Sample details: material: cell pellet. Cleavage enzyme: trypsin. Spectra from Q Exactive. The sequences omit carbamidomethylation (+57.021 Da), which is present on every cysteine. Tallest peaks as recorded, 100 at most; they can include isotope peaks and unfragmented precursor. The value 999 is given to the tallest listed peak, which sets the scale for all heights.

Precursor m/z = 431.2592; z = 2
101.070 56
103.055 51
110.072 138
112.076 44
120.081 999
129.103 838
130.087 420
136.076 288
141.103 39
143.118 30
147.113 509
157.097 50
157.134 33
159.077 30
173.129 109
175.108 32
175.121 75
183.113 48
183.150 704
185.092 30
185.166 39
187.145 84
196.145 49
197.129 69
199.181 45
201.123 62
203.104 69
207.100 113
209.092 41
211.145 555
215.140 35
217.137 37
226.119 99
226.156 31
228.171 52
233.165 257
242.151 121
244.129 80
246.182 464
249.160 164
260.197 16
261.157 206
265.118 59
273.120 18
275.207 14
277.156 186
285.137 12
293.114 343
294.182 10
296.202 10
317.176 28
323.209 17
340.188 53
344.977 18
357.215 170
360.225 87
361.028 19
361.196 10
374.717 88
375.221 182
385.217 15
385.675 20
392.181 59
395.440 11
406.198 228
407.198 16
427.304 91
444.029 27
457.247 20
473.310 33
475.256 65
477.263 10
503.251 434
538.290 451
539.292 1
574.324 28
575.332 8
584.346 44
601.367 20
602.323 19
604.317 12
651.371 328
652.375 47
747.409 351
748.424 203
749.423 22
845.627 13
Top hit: IPLYEVK 0.99
Mods: none; Molecular formula: C42H68N8O11; Cleavages seen: 6 of 6; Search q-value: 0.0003; Precursor neutral mass: 860.504 Da
What each peak is: 129.103 -> y1-H2O; 183.150 -> a2; 211.145 -> b2; 147.113 -> y1; 246.182 -> y2; 538.290 -> y4; 503.251 -> internal PLYE; 130.087 -> y1-NH3; 651.371 -> y5; 136.076 -> immonium Y; 406.198 -> internal LYE; 748.424 -> y6; 375.221 -> y3; 357.215 -> y3-H2O; 374.717 -> y6²⁺; 392.181 -> internal YEV; 228.171 -> y2-H2O; 652.375 -> y5 13C; 749.423 -> y6 13C; 602.323 -> internal PLYEV; 407.198 -> internal LYE 13C; 539.292 -> y4 13C